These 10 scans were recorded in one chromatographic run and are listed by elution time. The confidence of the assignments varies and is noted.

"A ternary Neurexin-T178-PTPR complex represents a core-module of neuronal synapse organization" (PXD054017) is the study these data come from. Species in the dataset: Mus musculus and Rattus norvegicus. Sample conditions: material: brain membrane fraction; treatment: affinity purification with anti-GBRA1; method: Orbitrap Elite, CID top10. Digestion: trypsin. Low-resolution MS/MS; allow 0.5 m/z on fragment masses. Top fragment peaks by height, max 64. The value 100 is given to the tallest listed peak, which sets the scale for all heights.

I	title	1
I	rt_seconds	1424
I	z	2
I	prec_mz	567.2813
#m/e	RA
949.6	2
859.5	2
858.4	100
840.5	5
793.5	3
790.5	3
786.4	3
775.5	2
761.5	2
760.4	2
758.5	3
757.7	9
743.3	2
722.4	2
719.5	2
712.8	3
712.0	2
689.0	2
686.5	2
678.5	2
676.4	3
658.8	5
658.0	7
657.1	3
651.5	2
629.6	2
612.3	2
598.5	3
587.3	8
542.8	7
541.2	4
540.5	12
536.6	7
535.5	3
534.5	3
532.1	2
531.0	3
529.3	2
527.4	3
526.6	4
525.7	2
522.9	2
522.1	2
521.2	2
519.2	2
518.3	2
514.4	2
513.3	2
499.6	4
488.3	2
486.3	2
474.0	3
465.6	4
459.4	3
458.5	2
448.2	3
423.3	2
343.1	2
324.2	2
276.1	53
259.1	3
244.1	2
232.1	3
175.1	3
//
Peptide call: [Formyl]-RSSVEVGDTR (low, 55%); RSS[Formyl]VEVGDTR (very low, 25%); RS[Formyl]SVEVGDTR (very low, 5%); something unlisted (very low, 15%)
Fragment ions under the best match: b_8+ = 858.4 | y_2+ = 276.1 | b_5+ = 587.3 | b_8-H2O+ = 840.5 | y_6+ = 676.4 | y_1+ = 175.1 | y_4+ = 448.2 | b_8+ iso1 = 859.5 | y_5-H2O+ = 529.3 | b_6+ = 686.5 | a_2+ = 244.1 | b_7+ = 743.3

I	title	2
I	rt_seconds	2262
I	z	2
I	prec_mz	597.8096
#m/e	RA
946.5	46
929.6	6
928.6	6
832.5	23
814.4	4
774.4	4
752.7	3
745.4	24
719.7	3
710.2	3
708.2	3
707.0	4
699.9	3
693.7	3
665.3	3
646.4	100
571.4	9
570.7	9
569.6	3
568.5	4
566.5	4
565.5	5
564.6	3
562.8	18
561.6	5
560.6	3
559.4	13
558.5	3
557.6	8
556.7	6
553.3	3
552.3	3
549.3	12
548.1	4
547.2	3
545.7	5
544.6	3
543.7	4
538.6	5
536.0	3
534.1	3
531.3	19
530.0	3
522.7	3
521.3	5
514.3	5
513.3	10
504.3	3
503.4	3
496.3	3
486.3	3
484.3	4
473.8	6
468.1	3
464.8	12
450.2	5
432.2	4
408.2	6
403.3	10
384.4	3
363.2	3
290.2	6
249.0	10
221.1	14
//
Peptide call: TFNSVSK[Formyl]IDR (fairly high, 85%); something unlisted (very low, 15%)
Residues the ladder does not order: T1-F2, D9-R10
Fragment ions: y_5+ = 646.4 | y_8+ = 946.5 | y_6+ = 745.4 | y_7+ = 832.5 | b_5-H2O+ = 531.3 | a_2+ = 221.1 | y_4+ = 559.4 | b_5+ = 549.3 | y_8-H2O++ = 464.8 | y_3+ = 403.3 | b_2+ = 249.0 | y_2+ = 290.2 | a_5+ = 521.3 | b_4+ = 450.2 | b_7-H2O+ = 774.4 | b_4-H2O+ = 432.2 | y_4+ iso1 = 560.6 | b_3+ = 363.2

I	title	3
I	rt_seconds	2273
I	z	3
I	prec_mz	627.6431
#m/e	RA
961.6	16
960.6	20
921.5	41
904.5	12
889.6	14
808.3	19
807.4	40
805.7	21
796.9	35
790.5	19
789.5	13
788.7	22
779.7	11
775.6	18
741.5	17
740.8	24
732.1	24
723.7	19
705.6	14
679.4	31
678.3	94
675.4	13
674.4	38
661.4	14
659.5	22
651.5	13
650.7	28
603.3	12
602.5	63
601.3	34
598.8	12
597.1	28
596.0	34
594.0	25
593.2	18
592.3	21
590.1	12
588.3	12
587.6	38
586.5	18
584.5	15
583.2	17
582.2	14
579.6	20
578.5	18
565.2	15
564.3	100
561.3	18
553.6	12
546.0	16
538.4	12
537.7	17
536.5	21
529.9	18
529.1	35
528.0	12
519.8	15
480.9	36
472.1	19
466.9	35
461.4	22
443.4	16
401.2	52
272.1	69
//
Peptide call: FEK[Carbamidomethyl]VITNANENYEPR (very low, 30%); [Carbamidomethyl]-FEKVITNANENYEPR (very low, 25%); FE[Carbamidomethyl]KVITNANENYEPR (very low, 20%); something unlisted (very low, 25%)
Fragment ions under the best match: y_4+ = 564.3 | y_5+ = 678.3 | y_2+ = 272.1 | b_10++ = 602.5 | y_3+ = 401.2 | y_7+ = 921.5 | y_6+ = 807.4 | b_5+ = 674.4 | b_8++ = 480.9 | y_5+ iso1 = 679.4 | b_12++ = 740.8 | b_11++ = 659.5 | y_7++ = 461.4 | b_8+ = 960.6 | y_6+ iso1 = 808.3 | b_4+ = 561.3 | b_6+ = 775.6 | b_8+ iso1 = 961.6 | y_4+ iso1 = 565.2 | b_5+ iso1 = 675.4

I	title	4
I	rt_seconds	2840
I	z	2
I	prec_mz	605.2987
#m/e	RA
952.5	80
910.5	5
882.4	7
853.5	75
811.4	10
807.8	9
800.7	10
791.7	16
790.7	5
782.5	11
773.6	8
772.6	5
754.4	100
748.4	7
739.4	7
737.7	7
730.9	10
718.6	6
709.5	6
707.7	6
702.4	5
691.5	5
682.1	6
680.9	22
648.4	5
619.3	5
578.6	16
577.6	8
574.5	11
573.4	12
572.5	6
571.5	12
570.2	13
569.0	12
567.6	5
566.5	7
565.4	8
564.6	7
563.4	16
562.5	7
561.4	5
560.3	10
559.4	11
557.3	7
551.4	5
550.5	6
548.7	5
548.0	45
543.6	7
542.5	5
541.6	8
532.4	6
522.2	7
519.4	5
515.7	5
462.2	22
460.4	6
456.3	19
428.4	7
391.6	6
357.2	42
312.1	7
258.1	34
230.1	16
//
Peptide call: [Carbamidomethyl]-AEVVYEWTR (low, 60%); AE[Carbamidomethyl]VVYEWTR (very low, 15%); something unlisted (very low, 25%)
Fragment ions under the best match: y_5+ = 754.4 | y_7+ = 952.5 | y_6+ = 853.5 | b_3+ = 357.2 | b_2+ = 258.1 | y_3+ = 462.2 | b_4+ = 456.3 | a_2+ = 230.1 | b_6+ = 748.4 | b_5+ = 619.3

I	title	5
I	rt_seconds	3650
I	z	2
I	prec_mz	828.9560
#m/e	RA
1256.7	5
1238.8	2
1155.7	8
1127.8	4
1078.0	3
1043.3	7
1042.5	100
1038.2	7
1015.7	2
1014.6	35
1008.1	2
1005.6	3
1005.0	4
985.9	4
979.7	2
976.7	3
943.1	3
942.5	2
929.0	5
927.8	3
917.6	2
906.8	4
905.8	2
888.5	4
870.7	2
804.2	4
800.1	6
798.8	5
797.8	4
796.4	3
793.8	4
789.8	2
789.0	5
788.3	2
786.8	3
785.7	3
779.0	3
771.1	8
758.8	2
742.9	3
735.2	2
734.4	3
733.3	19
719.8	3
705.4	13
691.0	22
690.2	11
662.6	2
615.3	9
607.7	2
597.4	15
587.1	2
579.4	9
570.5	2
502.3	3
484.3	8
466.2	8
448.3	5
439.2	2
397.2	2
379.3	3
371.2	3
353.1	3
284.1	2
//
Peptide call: not identified

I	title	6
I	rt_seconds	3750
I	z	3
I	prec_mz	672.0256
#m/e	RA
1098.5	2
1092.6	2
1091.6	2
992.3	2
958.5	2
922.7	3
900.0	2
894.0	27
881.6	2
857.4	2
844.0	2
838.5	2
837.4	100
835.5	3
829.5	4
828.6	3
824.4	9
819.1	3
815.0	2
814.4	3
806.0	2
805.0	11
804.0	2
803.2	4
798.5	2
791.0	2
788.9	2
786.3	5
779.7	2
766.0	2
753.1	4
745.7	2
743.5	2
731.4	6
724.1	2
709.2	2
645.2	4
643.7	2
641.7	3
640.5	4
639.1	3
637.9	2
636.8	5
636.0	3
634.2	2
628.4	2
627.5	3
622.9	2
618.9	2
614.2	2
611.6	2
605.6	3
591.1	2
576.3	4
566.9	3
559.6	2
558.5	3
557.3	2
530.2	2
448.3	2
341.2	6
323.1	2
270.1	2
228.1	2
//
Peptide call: VKIPDLTDVNS[Formyl]IDKWSR (medium, 75%); VKIPDLT[Formyl]DVNSIDKWSR (very low, 10%); something unlisted (very low, 15%)
Fragment ions under the best match: y_14++ = 837.4 | y_15++ = 894.0 | y_12++ = 731.4 | b_3+ = 341.2 | y_6-H2O+ = 786.3 | y_4+ = 576.3 | y_9++ = 566.9 | b_2+ = 228.1 | y_13++ = 788.9

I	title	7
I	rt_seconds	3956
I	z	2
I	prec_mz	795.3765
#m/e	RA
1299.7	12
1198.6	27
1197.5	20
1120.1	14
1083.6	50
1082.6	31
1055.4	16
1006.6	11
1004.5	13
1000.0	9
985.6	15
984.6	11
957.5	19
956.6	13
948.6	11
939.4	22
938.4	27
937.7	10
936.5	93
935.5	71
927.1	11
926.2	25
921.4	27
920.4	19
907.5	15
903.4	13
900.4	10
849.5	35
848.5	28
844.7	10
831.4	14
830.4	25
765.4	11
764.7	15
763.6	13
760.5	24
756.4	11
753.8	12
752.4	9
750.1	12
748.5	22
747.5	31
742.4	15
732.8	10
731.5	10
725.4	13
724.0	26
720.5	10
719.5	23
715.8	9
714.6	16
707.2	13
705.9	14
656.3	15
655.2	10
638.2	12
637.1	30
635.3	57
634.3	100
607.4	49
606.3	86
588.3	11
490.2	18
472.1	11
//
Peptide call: GSFTDFSTLPS[Formyl]GAFK (very low, 35%); something unlisted (medium, 65%)
Fragment ions: y_6+ = 634.3 | y_9+ = 935.5 | y_7+ = 747.5 | y_10+ = 1082.6 | y_8+ = 848.5 | b_9-H2O+ = 938.4 | y_8-H2O+ = 830.4 | y_11+ = 1197.5 | b_5-H2O+ = 490.2 | b_7+ = 742.4 | b_9+ = 956.6 | b_6+ = 655.2

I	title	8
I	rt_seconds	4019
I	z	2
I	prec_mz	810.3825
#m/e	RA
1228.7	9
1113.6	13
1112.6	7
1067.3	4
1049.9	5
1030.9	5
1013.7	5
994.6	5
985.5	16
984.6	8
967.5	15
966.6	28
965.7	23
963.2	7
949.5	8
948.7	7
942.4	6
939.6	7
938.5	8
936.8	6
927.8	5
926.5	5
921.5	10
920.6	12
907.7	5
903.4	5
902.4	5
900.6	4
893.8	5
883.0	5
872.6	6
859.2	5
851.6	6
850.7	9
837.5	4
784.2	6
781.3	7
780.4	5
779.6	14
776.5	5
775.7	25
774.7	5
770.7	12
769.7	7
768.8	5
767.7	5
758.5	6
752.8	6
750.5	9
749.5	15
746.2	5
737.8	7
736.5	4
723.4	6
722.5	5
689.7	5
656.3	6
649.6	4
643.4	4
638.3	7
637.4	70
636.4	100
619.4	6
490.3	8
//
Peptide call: GSFTDFS[Formyl]TIPSSAFK (very low, 35%); something unlisted (medium, 65%)
Fragment ions: y_6+ = 636.4 | b_9-H2O+ = 966.6 | y_9+ = 965.7 | y_7+ = 749.5 | b_9-H2O+ iso1 = 967.5 | y_8+ = 850.7 | y_7+ iso1 = 750.5 | b_5-H2O+ = 490.3 | b_9+ = 984.6 | y_10+ = 1112.6 | y_9-NH3+ = 948.7

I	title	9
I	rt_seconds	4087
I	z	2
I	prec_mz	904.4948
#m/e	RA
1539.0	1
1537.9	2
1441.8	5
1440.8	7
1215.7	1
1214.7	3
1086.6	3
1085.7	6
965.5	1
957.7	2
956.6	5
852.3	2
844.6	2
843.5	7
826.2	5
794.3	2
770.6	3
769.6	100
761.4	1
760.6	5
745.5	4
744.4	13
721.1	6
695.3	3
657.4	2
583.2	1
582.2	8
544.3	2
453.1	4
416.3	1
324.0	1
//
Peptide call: [Formyl]-ELPPEEELVSLQLKR (fairly high, 90%)
Residues the ladder does not order: P4-E5, L13-R15
Fragment ions: y_13++ = 769.6 | y_6+ = 744.4 | y_7+ = 843.5 | y_12+ = 1440.8 | y_9+ = 1085.7 | y_12++ = 721.1 | y_14++ = 826.2 | y_8+ = 956.6 | y_12+ iso1 = 1441.8 | y_13-H2O++ = 760.6 | y_6+ iso1 = 745.5 | y_10+ = 1214.7 | a_6+ = 695.3 | y_9+ iso1 = 1086.6 | y_5+ = 657.4 | y_4+ = 544.3 | y_8+ iso1 = 957.7 | y_7+ iso1 = 844.6 | b_7+ = 852.3 | b_8+ = 965.5 | y_10+ iso1 = 1215.7 | y_3+ = 416.3

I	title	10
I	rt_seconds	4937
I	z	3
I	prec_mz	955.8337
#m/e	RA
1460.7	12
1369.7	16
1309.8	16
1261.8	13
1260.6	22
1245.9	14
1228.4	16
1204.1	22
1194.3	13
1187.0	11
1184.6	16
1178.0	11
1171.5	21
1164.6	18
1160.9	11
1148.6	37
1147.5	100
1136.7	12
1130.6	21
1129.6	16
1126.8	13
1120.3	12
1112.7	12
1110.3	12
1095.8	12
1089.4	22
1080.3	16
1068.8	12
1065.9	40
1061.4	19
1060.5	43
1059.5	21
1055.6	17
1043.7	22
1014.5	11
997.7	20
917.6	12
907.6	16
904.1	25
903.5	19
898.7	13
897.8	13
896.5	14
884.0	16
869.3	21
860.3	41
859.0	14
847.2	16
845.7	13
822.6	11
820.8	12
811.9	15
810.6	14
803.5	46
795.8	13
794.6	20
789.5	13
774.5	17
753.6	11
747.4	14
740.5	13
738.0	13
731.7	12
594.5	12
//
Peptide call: KQE[Dehydrated]IIKVTEQLIEAISNGDFESYTK (low, 60%); KQEIIKVT[Dehydrated]EQLIEAISNGDFESYTK (very low, 10%); KQEIIKVTE[Dehydrated]QLIEAISNGDFESYTK (very low, 10%); something unlisted (very low, 20%)
Fragment ions under the best match: y_10+ = 1147.5 | b_14++ = 803.5 | y_9+ = 1060.5 | b_15++ = 860.3 | y_10+ iso1 = 1148.6 | y_11+ = 1260.6 | b_16++ = 903.5 | y_9+ iso1 = 1061.4 | y_6+ = 774.5 | b_22++ = 1228.4 | b_23++ = 1309.8 | b_5+ = 594.5 | y_20++ = 1136.7 | y_13+ = 1460.7 | b_20++ = 1120.3